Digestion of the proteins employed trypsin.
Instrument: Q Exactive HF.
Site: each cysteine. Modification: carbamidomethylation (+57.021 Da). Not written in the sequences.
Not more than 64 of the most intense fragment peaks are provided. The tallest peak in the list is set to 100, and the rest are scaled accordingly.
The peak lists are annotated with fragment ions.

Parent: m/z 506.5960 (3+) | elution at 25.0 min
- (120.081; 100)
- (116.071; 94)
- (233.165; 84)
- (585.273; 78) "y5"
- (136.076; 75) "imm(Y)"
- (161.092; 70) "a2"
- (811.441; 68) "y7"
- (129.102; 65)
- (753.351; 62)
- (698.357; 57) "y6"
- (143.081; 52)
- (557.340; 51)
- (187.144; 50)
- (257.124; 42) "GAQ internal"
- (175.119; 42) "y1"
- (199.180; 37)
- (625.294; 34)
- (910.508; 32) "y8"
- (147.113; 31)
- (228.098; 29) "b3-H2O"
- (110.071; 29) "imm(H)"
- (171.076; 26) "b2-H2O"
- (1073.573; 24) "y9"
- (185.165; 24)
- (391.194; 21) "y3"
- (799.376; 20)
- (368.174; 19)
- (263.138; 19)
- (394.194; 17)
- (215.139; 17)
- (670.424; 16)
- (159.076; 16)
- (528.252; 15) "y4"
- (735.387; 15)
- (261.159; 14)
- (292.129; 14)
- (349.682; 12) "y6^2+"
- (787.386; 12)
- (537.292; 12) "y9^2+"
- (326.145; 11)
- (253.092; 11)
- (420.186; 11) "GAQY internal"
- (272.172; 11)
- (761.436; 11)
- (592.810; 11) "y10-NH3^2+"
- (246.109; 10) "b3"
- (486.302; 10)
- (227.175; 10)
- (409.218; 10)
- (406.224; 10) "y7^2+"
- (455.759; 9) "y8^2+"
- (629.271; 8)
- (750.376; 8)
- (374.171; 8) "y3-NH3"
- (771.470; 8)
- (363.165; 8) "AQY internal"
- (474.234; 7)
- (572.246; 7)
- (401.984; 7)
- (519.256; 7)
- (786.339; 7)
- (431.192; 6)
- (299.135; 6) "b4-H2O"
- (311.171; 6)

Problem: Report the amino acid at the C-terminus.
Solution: Arginine (R)

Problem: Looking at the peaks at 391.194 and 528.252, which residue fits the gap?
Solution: Measured gap 137.058 versus residue mass 137.059: a match to histidine (H).

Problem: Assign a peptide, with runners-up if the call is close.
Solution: STGAQYVILGHSER
Confidence: secure